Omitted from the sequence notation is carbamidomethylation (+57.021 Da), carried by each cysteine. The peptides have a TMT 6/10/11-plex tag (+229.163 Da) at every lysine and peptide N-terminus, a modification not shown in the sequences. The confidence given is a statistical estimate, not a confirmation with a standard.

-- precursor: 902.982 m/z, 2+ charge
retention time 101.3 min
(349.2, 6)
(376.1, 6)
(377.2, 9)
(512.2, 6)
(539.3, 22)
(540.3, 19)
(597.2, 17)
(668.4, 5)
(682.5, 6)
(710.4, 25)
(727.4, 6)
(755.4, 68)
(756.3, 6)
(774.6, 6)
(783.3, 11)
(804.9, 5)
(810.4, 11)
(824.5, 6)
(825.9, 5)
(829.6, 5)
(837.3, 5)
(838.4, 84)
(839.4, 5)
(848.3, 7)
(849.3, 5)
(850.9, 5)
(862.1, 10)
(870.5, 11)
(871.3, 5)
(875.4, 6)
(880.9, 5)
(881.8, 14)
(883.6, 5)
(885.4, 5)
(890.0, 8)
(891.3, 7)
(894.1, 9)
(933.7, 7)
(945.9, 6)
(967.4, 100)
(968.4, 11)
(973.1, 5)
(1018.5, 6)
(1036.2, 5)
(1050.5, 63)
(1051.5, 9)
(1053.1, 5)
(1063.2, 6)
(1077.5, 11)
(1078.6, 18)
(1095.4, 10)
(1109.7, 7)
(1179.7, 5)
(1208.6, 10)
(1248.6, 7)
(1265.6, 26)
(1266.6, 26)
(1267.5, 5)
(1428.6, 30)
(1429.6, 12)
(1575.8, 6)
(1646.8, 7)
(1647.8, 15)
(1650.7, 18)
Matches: {"FYGLQPDSEYK": 0.99}
Modifications: only the fixed ones; Share of listed intensity explained: 70%; Cleavages seen: 10 of 10; Source protein: Collagen alpha-1(XIV) chain (COL14A1, Q05707); Observed mass: 1803.949 Da; Peptide ends: one end was not made by the enzyme
Interpreted peaks: a1 (349.2) | y1 (376.1) | b1 (377.2) | a2 (512.2) | y2 (539.3) | b3 (597.2) | y3 (668.4) | a4 (682.5) | b4 (710.4) | y4 (755.4) | y4 M+1 (756.3) | a5 (810.4) | b5 (838.4) | b5 M+1 (839.4) | y5 (870.5) | y5 M+1 (871.3) | precursor-H2O++ (894.1) | y6 (967.4) | y6 M+1 (968.4) | b7 (1050.5) | b7 M+1 (1051.5) | y7-H2O (1077.5) | y7-NH3 (1078.6) | y7 (1095.4) | y8 (1208.6) | y9 (1265.6) | b9 (1266.6) | b9 M+1 (1267.5) | y10 (1428.6)

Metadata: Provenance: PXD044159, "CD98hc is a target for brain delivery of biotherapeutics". Origin (species): Homo sapiens. Digestion enzyme: trypsin. Spectra were recorded on Orbitrap Fusion using CID fragmentation. Low-resolution MS/MS; allow 0.5 m/z on fragment masses.